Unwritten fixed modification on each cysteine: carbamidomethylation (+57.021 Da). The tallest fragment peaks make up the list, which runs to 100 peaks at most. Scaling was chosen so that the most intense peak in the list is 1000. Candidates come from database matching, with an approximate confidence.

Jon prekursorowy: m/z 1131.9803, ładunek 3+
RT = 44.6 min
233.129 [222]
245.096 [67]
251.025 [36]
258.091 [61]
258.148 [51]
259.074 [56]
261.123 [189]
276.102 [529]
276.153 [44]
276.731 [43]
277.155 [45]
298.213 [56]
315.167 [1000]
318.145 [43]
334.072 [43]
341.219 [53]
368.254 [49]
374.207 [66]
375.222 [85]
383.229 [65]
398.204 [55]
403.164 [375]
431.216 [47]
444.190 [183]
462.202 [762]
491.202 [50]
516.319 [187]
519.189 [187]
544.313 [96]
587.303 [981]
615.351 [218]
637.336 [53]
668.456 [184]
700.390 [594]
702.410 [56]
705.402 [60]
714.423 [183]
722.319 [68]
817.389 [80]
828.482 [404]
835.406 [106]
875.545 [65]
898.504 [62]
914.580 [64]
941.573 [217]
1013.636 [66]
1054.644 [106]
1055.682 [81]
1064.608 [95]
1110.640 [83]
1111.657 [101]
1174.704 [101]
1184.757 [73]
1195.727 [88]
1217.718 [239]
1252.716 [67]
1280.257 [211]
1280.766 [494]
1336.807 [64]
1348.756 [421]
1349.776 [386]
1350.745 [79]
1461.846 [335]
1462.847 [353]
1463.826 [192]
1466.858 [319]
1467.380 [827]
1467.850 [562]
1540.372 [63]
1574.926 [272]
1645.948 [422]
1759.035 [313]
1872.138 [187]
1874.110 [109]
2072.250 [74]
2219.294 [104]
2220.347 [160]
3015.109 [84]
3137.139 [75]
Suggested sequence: SVQM[+15.9949]PYLGLAVFSLLLALIMYLLKLPDVEK [0.50]; SVQM[+15.9949]PYLGLAVFSLILALIMYLLKLPDVEK [0.50]
Interpreted peaks under the best match: 276.153 -> y2, 375.222 -> y3, 587.303 -> y5, 700.390 -> y6, 828.482 -> y7, 941.573 -> y8, 1054.644 -> y9, 1217.718 -> y10, 1348.756 -> y11, 1461.846 -> y12, 1574.926 -> y13, 1645.948 -> y14, 1759.035 -> y15, 1872.138 -> y16, 2072.250 -> y18, 2219.294 -> y19, 1280.257 -> y23^2+, 1336.807 -> y24^2+, 1466.858 -> y26^2+, 1540.372 -> y27^2+, 315.167 -> b3, 462.202 -> b4, 722.319 -> b6, 835.406 -> b7, 258.148 -> y2-18, 398.204 -> b4-64, 444.190 -> b4-18, 817.389 -> b7-18, 1110.640 -> p-64^3+, 233.129 -> int(PY-28), 245.096 -> int(M[+15.9949]P), 261.123 -> int(PY), 276.102 -> int(QM[+15.9949]), 277.155 -> int(YL), 298.213 -> int(LLA), 341.219 -> int(GLAV), 374.207 -> int(PYL), 544.313 -> int(PYLGL), 615.351 -> int(PYLGLA), 1280.766 -> y23^2+ M+1, 1462.847 -> y12 M+1

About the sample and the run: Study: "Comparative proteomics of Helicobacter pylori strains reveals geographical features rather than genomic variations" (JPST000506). Sample details: organism: Helicobacter pylori. The peptides come from proteins digested with trypsin.